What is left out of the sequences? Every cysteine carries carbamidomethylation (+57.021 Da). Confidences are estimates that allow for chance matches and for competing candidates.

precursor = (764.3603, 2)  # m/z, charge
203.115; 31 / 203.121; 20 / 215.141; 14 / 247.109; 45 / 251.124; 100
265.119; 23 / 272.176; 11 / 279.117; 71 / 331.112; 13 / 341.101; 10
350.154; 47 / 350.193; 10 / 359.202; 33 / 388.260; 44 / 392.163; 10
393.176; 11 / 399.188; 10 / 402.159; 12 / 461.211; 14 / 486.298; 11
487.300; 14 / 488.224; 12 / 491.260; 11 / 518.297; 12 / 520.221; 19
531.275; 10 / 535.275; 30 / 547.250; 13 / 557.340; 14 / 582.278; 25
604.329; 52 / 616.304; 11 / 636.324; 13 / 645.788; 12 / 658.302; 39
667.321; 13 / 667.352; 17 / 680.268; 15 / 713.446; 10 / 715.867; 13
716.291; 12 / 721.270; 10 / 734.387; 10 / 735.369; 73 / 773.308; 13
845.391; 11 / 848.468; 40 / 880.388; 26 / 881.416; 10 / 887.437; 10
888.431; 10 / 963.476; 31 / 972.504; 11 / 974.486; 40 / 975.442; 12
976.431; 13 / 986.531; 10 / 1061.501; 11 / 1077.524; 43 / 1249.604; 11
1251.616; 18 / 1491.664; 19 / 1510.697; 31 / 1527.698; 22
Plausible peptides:
  FMATNDLMSELQK - very strong
Intensity explained: 40% | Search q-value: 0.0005
What each peak is: 388.260 y3, 604.329 y5, 735.369 y6, 848.468 y7, 963.476 y8, 1077.524 y9, 1249.604 y11, 279.117 b2, 350.154 b3, 680.268 b6, 616.304 y11-H2O^2, 251.124 a2, 402.159 internal ATND

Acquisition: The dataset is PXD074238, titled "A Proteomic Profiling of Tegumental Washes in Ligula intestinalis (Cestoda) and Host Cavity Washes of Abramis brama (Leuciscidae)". Protein cleavage by trypsin. Spectra from timsTOF Pro.